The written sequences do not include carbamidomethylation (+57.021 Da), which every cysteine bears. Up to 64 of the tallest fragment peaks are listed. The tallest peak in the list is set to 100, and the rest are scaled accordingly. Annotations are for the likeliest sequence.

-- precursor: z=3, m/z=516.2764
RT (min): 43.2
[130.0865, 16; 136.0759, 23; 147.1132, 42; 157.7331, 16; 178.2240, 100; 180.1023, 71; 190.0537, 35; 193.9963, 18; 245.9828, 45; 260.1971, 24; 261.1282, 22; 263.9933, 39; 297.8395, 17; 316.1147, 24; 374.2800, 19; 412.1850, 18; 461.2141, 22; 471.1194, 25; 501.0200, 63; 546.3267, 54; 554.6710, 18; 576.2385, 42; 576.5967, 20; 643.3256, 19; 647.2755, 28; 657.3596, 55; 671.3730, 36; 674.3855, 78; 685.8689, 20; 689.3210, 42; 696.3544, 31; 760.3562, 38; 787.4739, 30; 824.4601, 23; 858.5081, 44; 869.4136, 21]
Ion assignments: y6 at 674.3855 | y6-NH3 at 657.3596 | y5 at 546.3267 | y8 at 858.5081 | b6 at 689.3210 | y1 at 147.1132 | b5 at 576.2385 | b7 at 760.3562 | y7 at 787.4739 | int. EAD at 316.1147 | b4 at 461.2141 | b2 at 261.1282 | y3 at 374.2800 | y1-NH3 at 130.0865
Candidates:
* LM(+15.99)EADIAIQGDKVK (prob. 0.99)
Modified residues: oxidation on M2
Calculated monoisotopic mass: 1545.8072 Da
Backbone bonds with an ion: 9 of 13
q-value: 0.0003
Order not shown by the fragments: L1-M2, E3-A4, G10-D11, K12-V13

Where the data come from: Digestion protease: trypsin. Spectrometer: Orbitrap Fusion Lumos.